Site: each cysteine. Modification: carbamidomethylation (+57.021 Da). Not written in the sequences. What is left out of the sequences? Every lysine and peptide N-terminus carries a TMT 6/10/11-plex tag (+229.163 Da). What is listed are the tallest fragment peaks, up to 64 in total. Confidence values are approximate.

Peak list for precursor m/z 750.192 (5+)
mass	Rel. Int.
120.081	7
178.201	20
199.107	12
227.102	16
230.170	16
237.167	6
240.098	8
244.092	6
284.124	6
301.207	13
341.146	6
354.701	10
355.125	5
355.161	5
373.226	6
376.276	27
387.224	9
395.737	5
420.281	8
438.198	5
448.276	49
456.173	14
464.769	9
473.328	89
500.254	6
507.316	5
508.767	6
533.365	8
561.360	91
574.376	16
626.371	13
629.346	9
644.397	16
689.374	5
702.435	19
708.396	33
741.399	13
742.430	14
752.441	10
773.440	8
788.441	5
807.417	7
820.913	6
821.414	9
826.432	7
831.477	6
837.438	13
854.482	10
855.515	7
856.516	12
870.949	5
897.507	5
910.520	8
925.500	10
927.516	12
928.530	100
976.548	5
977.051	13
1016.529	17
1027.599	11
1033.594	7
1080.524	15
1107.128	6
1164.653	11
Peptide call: AFLM(+15.99)EQDPENDFLVTSHIHLHVPEGATPK (confidence 0.99)
Mods: oxidation on M4
Chemical formula: C163[13C]8H262N40[15N]2O50S
Monoisotopic mass: 3745.9180 Da
Taxon: Mus musculus
Precursor neutral mass: 3745.924 Da
Interpreted peaks: immonium F 120.081; int(TP) 199.107; int(PE) 227.102; whole tag 230.170; y2++ 237.167; int(QD) 244.092; int(PEG) 284.124; b1 301.207; int(QDP) 341.146; int(PEGA) 355.161; y1 376.276; a2 420.281; b2 448.276; int(DPEN) 456.173; y7++ 464.769; y2 473.328; a3 533.365; b3 561.360; y3 574.376; b4-CH4SO 644.397; y5 702.435; b4 708.396; b5-CH4SO 773.440; y6 831.477; b5 837.438; y7-H2O 910.520; y7 928.530; y16++ 976.548; b7-CH4SO 1016.529; y8 1027.599; b7 1080.524; y9 1164.653

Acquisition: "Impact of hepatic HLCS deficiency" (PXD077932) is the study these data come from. Sample species: Mus musculus. Sample details: run type: fraction series; material: liver; genotype: Hlcs floxed; time: 24 h fasted; tmt mix: eGFP-injected control and iCre-injected Hlcs liver knockout; fraction: 5. enzyme=trypsin. The peptide ions were fragmented by HCD; the mass spectrometer was Orbitrap Fusion Lumos.